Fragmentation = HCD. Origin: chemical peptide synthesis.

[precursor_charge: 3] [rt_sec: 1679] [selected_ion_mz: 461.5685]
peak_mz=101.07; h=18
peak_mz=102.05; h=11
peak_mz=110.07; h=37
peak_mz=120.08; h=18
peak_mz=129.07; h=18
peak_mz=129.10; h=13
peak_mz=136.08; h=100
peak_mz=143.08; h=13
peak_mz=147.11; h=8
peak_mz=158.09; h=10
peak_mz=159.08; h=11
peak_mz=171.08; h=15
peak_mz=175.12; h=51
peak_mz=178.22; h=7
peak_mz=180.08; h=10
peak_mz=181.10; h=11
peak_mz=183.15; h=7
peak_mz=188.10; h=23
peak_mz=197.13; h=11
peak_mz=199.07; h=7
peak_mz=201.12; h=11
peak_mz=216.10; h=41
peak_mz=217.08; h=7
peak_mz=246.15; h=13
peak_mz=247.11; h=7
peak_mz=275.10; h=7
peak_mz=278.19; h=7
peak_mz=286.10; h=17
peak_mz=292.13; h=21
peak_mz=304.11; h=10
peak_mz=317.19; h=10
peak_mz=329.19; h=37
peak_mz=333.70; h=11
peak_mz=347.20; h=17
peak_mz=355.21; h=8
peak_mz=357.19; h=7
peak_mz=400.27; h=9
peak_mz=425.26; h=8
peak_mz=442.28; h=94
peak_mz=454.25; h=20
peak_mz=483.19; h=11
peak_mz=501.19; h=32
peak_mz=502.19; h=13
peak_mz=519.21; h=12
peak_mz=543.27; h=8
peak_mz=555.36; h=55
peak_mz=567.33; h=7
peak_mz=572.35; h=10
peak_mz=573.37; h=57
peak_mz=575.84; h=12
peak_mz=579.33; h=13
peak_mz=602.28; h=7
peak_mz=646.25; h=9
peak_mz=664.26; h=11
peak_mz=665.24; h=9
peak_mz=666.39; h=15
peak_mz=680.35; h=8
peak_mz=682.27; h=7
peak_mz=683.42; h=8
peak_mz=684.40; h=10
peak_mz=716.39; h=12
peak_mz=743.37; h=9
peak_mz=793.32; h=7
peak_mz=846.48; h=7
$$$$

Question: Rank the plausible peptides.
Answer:
- NTSSEYQILTAR	0.99

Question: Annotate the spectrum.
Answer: immonium Q = 101.07 | immonium E = 102.05 | immonium Y = 136.08 | y1-NH3+ = 158.09 | y1+ = 175.12 | a2+ = 188.10 | b2-NH3+ = 199.07 | b2+ = 216.10 | int(SE) = 217.08 | y2+ = 246.15 | y5-H2O++ = 278.19 | b3-NH3+ = 286.10 | int(YQ) = 292.13 | int(SSE) = 304.11 | y3-H2O+ = 329.19 | y3+ = 347.20 | y4-H2O+ = 442.28 | b5-H2O+ = 501.19 | b5+ = 519.21 | y5-H2O+ = 555.36 | y5+ = 573.37 | b6-H2O+ = 664.26 | b6-NH3+ = 665.24 | b6+ = 682.27 | y6-H2O+ = 683.42 | y6-NH3+ = 684.40 | y7-H2O+ = 846.48

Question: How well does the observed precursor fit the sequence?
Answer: The m/z should be 461.5685 in theory, so the error is -0.1 ppm.

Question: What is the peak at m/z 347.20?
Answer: m/z 347.20 is y3+: the last 3 residues (TAR), charge 1+.

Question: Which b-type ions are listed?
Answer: b2, b5 and b6.